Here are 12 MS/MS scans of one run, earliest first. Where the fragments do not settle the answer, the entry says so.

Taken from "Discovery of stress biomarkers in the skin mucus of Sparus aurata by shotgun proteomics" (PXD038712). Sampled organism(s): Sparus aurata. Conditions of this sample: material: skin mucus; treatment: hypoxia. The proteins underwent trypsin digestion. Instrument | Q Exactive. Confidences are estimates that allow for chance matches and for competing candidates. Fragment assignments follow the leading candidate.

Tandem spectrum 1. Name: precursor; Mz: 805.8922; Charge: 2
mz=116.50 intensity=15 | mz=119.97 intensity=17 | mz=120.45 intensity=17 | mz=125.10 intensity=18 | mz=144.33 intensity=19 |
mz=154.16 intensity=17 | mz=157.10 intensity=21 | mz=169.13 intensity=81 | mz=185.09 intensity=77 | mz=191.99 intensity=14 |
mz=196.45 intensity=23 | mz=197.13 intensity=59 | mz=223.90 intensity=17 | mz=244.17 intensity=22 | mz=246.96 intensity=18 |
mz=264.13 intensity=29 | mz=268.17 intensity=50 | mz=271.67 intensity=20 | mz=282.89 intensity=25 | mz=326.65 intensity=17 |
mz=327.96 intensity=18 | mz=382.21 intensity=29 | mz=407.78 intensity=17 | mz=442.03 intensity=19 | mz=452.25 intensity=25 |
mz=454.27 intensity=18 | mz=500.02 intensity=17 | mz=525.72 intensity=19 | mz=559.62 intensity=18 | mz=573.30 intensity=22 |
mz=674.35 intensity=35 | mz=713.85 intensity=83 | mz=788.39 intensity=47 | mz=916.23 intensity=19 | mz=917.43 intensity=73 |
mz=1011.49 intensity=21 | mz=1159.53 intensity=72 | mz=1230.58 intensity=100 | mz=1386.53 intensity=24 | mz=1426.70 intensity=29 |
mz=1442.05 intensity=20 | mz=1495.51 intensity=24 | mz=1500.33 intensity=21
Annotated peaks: {"1230.58": "y_12+", "713.85": "y_14++", "169.13": "int. PV-CO", "185.09": "b_2+", "917.43": "y_9+", "1159.53": "y_11+", "197.13": "int. PV", "268.17": "int. PVA", "788.39": "y_8+", "674.35": "y_7+", "1426.70": "y_14+", "264.13": "b_3-H2O+", "382.21": "int. PVAN", "452.25": "b_5+", "573.30": "y_6+", "244.17": "y_2+", "157.10": "a_2+"}
Match: PSPVANQENTNTGGPK 0.99
Chemical formula: C66H107N21O26
Error: +0.1 ppm
Backbone bonds with an ion: 8 of 15
Protein match: Proline rich coiled-coil 2B (PRRC2B, A0A671VDV1)
Species: Sparus aurata

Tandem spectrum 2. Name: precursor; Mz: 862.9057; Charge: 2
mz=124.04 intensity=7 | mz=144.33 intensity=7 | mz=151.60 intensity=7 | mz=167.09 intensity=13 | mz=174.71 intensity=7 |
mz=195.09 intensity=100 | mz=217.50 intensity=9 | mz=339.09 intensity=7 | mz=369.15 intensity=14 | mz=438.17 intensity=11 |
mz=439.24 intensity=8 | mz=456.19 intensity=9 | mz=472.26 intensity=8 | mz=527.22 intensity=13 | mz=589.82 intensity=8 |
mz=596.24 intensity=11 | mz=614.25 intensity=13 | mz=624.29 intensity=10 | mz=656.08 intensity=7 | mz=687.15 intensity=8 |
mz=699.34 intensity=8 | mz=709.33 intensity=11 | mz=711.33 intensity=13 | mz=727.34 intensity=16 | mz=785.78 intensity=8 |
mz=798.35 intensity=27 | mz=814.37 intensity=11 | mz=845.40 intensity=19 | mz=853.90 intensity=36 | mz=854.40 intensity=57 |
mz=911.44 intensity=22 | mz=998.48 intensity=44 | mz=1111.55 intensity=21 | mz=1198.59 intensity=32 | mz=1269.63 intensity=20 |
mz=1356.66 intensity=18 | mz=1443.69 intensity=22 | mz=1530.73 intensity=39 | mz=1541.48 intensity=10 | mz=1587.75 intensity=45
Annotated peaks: {"854.40": "prec-NH3++ M+1", "998.48": "y_10+", "853.90": "prec-NH3++", "798.35": "y_8+", "911.44": "y_9+", "369.15": "int. HGSS", "711.33": "y_7+", "709.33": "b_8-NH3+", "624.29": "y_6+"}
Match: AKHGSSSASLSSSSSTSR as its M+1 isotope 0.90
Chemical formula: C66H114N24O30
Backbone bonds with an ion: 5 of 17
Protein match: Desmoplakin b (LOC115591463, A0A671W225)
Species: Sparus aurata

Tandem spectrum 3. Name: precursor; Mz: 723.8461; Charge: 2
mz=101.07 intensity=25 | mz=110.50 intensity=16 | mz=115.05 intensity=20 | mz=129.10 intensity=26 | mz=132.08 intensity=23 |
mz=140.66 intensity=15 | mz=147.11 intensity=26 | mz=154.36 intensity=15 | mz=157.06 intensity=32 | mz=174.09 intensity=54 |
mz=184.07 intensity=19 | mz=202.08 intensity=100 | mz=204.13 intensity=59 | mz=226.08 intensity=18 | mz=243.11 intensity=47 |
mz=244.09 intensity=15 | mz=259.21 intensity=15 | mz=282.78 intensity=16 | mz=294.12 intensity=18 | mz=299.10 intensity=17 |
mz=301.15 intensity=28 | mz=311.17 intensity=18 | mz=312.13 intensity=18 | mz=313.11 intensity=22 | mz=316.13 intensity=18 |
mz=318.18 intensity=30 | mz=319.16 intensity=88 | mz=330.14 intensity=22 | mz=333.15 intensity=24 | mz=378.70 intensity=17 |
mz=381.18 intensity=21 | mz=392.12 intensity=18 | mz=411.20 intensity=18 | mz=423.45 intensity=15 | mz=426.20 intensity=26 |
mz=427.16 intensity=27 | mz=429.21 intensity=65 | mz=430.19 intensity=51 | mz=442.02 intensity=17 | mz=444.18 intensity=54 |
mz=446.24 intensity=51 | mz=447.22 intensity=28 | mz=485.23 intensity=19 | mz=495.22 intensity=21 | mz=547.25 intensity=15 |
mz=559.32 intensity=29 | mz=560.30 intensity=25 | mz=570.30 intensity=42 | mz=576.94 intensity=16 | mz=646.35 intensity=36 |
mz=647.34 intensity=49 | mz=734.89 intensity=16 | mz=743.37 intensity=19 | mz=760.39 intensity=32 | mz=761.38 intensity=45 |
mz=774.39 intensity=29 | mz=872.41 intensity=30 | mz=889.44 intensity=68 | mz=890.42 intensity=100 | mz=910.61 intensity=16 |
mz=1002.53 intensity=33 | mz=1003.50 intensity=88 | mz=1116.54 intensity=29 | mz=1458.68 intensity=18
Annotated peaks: {"202.08": "b_2+", "890.42": "y_8+", "319.16": "y_3+", "1003.50": "y_9+", "429.21": "y_4-H2O+", "204.13": "y_2+", "174.09": "a_2+", "444.18": "b_4+", "430.19": "y_4-NH3+", "647.34": "y_6+", "243.11": "int. NQ", "761.38": "y_7+", "872.41": "y_8-H2O+", "301.15": "y_3-H2O+", "447.22": "y_4+", "427.16": "b_4-NH3+", "129.10": "y_1-H2O+", "147.11": "y_1+", "101.07": "imm. Q", "560.30": "y_5+", "330.14": "int. SNQ", "184.07": "b_2-H2O+", "485.23": "int. NQLE", "743.37": "y_7-H2O+", "312.13": "int. SNQ-H2O", "316.13": "b_3+", "226.08": "int. EN-H2O", "299.10": "b_3-NH3+", "244.09": "int. EN"}
Match: NSNQLENSIQN[Deamidated]GK 0.85; NSNQLEN[Deamidated]SIQNGK 0.10
Chemical formula: C57H95N19O25
Error: +2.1 ppm
Backbone bonds with an ion: 11 of 12
Protein match: Periplakin (PPL, A0A671V0I1)
Species: Sparus aurata

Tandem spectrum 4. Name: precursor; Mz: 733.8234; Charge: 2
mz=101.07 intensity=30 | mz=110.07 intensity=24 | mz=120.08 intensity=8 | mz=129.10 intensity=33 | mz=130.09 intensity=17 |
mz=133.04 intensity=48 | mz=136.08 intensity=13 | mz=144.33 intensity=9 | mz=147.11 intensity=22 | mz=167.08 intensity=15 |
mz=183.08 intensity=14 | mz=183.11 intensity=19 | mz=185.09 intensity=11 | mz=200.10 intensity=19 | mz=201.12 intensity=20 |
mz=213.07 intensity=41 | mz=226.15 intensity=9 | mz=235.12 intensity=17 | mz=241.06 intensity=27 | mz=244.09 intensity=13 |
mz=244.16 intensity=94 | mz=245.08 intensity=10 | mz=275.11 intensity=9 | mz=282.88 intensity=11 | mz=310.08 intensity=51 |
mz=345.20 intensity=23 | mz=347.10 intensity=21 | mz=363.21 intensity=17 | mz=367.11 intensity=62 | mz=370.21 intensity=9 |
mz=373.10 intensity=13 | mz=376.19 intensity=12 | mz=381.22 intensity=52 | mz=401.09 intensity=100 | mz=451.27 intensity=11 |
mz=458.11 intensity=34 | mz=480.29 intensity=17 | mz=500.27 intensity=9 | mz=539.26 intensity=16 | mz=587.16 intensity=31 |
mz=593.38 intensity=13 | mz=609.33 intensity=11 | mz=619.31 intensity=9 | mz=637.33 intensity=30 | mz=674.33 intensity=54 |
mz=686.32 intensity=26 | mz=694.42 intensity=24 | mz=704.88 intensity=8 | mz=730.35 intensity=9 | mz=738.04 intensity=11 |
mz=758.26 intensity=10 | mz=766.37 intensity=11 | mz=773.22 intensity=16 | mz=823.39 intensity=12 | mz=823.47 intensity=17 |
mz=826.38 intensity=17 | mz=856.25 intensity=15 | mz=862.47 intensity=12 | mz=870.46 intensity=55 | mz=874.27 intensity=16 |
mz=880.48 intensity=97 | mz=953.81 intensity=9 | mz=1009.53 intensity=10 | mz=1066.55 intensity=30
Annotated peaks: {"401.09": "b_3+", "880.48": "y_8+", "244.16": "y_2+", "381.22": "y_3+", "133.04": "imm. C(cam)", "213.07": "a_2+", "458.11": "b_4+", "129.10": "y_1-H2O+", "587.16": "b_5+", "1066.55": "y_10+", "241.06": "b_2+", "110.07": "imm. H", "694.42": "y_6+", "147.11": "y_1+", "347.10": "int. C[Carbamidomethyl]GE", "823.47": "y_7+", "130.09": "y_1-NH3+", "480.29": "y_4+", "235.12": "int. HP", "363.21": "y_3-H2O+", "773.22": "b_7+", "874.27": "b_8+", "856.25": "b_8-H2O+", "244.09": "int. GEG", "593.38": "y_5+", "373.10": "a_3+", "862.47": "y_8-H2O+", "451.27": "int. TLVH", "1009.53": "y_9+", "226.15": "y_2-H2O+"}
Match: C[Pyro-carbamidomethyl]PC[Carbamidomethyl]GEGETLVHPK 0.75

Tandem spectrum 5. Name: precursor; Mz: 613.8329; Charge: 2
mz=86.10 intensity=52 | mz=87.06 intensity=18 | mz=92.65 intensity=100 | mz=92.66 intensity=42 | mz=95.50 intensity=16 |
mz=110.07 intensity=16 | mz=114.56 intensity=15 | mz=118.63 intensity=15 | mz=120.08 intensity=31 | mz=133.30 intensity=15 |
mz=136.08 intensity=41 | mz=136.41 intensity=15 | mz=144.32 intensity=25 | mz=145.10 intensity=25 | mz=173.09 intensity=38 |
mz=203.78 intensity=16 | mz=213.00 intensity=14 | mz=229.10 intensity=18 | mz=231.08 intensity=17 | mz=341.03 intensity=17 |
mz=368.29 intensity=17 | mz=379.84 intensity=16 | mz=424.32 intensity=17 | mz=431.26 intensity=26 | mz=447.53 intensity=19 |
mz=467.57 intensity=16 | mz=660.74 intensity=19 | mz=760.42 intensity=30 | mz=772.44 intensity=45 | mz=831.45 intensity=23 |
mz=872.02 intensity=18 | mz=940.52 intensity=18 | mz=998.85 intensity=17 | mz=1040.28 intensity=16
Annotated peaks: {"86.10": "imm. L/I", "772.44": "y_7+", "173.09": "b_2+", "431.26": "y_4+", "145.10": "a_2+", "940.52": "y_9+", "87.06": "imm. N"}
Match: TANPAPMIGLNK 0.75

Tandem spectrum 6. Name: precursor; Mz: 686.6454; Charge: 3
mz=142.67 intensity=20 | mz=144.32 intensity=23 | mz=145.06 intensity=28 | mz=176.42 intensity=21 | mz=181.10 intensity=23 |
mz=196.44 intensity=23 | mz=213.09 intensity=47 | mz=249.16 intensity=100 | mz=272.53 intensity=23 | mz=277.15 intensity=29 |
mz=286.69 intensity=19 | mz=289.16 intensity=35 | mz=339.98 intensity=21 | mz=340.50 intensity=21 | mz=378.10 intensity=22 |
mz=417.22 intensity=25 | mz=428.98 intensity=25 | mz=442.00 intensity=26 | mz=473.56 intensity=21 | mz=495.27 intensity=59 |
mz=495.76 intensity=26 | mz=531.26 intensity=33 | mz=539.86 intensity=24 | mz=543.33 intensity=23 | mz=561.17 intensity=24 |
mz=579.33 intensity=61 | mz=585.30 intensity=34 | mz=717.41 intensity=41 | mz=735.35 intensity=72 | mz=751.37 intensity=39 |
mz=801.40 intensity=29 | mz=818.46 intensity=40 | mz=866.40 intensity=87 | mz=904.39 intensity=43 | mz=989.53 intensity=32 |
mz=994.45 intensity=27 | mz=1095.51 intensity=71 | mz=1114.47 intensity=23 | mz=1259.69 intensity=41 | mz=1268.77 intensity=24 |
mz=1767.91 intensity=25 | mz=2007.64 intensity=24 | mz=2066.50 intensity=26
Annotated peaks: {"735.35": "y_7+", "904.39": "b_10+", "289.16": "y_3+", "531.26": "y_5+", "145.06": "b_2+", "417.22": "y_4+"}
Match: SGGGGGRPYDFDRGFNQGGR as its M+1 isotope 0.90
Chemical formula: C86H125N31O29
Backbone bonds with an ion: 6 of 19
Protein match: Heterogeneous nuclear ribonucleoprotein A1b (HNRNPA1L2, A0A671X7L2)
Species: Sparus aurata

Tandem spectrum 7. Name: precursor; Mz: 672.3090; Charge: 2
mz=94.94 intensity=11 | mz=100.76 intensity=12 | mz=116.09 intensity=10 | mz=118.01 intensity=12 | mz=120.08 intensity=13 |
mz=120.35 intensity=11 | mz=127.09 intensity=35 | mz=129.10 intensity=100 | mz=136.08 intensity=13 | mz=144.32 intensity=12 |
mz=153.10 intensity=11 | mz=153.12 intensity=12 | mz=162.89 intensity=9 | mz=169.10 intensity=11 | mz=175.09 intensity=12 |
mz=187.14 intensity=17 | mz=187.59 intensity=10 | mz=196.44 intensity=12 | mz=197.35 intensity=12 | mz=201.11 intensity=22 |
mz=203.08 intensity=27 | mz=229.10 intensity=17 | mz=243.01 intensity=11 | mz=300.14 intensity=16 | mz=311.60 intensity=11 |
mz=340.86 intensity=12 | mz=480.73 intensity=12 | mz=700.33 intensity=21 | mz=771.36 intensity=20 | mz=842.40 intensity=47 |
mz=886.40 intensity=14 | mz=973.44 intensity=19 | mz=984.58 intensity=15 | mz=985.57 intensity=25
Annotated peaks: {"129.10": "y_1-H2O+", "842.40": "y_7+", "203.08": "b_2+", "700.33": "y_5+", "771.36": "y_6+", "973.44": "y_8+", "300.14": "int. MAP", "136.08": "imm. Y", "120.08": "imm. F", "175.09": "a_2+"}
Match: AMAPMAAFDYQK 0.90
Chemical formula: C60H90N14O17S2
Error: -1.1 ppm
Backbone bonds with an ion: 5 of 11
Protein match: Desmoglein-2-like (LOC115592030, A0A671UXE2)
Species: Sparus aurata

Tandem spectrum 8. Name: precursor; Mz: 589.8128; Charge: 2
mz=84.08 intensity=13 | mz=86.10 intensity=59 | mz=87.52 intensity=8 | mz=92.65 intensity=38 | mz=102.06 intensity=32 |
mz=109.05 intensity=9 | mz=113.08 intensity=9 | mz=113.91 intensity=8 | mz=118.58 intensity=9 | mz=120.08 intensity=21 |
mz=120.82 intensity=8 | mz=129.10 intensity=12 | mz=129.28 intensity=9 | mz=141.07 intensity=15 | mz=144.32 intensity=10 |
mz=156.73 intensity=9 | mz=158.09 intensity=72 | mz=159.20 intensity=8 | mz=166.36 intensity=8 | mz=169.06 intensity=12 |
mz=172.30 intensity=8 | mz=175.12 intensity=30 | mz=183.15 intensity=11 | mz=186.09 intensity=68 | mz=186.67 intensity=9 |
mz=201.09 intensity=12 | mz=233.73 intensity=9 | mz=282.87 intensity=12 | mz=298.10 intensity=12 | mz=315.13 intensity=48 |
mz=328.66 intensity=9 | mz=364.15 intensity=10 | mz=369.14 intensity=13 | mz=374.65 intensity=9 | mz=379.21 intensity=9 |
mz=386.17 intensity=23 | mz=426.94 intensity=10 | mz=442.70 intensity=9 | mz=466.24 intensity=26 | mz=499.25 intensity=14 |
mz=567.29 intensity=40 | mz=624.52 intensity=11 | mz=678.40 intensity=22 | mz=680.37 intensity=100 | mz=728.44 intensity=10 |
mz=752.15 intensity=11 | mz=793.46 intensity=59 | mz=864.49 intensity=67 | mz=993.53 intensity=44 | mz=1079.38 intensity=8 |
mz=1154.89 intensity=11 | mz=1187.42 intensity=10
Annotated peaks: {"680.37": "y_6+", "158.09": "a_2+", "186.09": "b_2+", "864.49": "y_8+", "86.10": "imm. L/I", "793.46": "y_7+", "315.13": "b_3+", "993.53": "y_9+", "567.29": "y_5+", "102.06": "imm. E", "175.12": "y_1+", "466.24": "y_4+", "386.17": "b_4+", "120.08": "imm. F", "499.25": "b_5+", "369.14": "b_4-NH3+", "201.09": "int. AE", "169.06": "b_2-NH3+", "298.10": "b_3-NH3+", "379.21": "y_3+"}
Match: NAEAILTSGFR 0.99
Chemical formula: C51H83N15O17
Error: +1.6 ppm
Backbone bonds with an ion: 8 of 10
Protein match: Uncharacterized LOC115575854 (LOC115575854, A0A671XHW8)
Species: Sparus aurata

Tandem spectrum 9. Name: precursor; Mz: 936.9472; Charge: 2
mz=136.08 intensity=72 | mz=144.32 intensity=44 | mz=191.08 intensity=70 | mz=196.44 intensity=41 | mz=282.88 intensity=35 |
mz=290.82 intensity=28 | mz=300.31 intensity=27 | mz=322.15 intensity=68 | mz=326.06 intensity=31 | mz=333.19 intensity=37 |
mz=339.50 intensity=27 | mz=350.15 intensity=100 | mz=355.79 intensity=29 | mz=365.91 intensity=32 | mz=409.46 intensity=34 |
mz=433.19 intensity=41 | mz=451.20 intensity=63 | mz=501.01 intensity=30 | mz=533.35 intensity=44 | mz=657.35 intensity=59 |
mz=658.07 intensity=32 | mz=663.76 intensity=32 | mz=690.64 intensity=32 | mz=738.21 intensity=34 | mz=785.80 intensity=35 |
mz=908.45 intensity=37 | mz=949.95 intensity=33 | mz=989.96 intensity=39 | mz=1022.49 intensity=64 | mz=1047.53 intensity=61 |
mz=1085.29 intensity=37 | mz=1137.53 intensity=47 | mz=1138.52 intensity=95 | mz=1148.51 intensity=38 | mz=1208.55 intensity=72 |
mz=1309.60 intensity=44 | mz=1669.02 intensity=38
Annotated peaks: {"350.15": "b_2+", "1208.55": "y_12+", "136.08": "imm. Y", "322.15": "a_2+", "1022.49": "y_10+", "451.20": "b_3+", "1137.53": "y_11+", "1309.60": "y_13+", "433.19": "b_3-H2O+", "908.45": "y_8+"}
Match: YWTLTAN[Deamidated]GGLQC[Carbamidomethyl]TASTK 0.90
Chemical formula: C81H125N21O28S
Error: +4.0 ppm
Backbone bonds with an ion: 7 of 16
Protein match: Fascin (FSCN1, A0A671WDE7)
Species: Sparus aurata

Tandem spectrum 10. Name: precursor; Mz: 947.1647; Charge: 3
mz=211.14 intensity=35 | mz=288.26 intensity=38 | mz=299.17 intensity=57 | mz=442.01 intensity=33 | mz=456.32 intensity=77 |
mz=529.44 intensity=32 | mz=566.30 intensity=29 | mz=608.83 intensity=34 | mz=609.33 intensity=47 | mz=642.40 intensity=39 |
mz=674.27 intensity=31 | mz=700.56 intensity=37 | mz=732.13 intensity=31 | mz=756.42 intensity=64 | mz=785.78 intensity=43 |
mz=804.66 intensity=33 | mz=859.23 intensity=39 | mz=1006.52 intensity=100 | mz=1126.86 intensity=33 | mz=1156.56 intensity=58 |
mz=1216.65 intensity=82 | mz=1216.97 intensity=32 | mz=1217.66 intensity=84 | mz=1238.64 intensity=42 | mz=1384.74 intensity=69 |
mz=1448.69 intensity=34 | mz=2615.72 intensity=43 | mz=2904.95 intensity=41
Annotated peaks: {"1006.52": "y_9+", "1217.66": "y_11+ M+1", "1216.65": "y_11+", "456.32": "y_4+", "1384.74": "y_13+", "756.42": "y_7+", "1156.56": "b_12+", "299.17": "b_3+", "609.33": "y_11++ M+1", "211.14": "int. PI", "608.83": "y_11++"}
Match: LGQLGQGSQTDAVLSPAPISYN[Deamidated]GQPLVK 0.80

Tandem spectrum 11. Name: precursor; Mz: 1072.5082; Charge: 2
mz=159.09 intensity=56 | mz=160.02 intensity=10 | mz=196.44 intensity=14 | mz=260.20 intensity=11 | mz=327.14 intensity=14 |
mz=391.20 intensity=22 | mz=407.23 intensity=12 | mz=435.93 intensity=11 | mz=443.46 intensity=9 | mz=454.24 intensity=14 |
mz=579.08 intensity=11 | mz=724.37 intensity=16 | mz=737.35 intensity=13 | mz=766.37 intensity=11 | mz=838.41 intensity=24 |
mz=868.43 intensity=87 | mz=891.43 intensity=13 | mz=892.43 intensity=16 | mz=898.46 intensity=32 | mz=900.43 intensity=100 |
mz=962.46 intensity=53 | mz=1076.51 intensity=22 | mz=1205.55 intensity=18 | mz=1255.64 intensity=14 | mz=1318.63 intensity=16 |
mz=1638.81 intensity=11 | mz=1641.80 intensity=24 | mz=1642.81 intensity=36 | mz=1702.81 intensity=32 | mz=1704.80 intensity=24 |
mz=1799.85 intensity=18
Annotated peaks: {"900.43": "y_15++", "868.43": "y_15-CH4SO++", "159.09": "imm. W", "962.46": "y_8+", "1702.81": "y_14+", "898.46": "y_8-CH4SO+", "1076.51": "y_9+", "1205.55": "y_10+", "1799.85": "y_15+", "724.37": "int. PPTWLE", "1318.63": "y_11+", "327.14": "b_3-H2O+", "891.43": "y_15-H2O++", "407.23": "y_3+", "1638.81": "y_14-CH4SO+"}
Match: ASWPPTWLENPR[Deamidated]GEDIM[Oxidation]K 0.40

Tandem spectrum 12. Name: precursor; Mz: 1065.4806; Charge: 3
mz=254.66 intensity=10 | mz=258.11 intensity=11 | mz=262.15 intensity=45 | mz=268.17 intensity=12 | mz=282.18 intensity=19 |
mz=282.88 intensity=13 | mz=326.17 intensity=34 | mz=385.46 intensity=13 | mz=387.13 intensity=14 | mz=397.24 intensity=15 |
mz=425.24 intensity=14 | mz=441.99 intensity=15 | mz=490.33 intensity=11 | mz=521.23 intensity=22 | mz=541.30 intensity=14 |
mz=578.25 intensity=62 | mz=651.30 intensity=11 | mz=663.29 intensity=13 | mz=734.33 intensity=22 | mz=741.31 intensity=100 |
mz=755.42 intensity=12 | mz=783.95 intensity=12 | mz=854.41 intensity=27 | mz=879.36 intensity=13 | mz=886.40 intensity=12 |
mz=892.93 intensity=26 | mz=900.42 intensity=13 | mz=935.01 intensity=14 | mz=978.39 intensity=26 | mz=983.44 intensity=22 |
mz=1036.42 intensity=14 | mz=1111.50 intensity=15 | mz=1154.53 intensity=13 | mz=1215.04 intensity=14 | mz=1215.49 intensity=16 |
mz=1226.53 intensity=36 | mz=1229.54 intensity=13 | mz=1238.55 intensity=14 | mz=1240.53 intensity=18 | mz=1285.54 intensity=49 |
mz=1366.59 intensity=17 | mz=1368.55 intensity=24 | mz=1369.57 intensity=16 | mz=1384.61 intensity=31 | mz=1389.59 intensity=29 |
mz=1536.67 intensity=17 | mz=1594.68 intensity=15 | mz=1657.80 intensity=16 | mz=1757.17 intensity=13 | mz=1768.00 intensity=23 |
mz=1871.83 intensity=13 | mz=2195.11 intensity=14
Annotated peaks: {"741.31": "y_7+", "578.25": "y_6+", "262.15": "y_2+", "1226.53": "y_11+", "1389.59": "y_12+", "854.41": "y_8+", "983.44": "y_9+", "521.23": "y_5+", "1536.67": "y_13+", "1111.50": "y_10+", "268.17": "b_3-H2O+"}
Match: ATLLEEGEQ[Deamidated]GVGLDSTGFYDQEIYGGSDSR 0.65; ATLLEEGEQGVGLDSTGFYDQEIYGGSDSR as its M+1 isotope 0.25
Protein match: Splicing factor 3B subunit 1 (SF3B1, A0A671YK81)
Species: Sparus aurata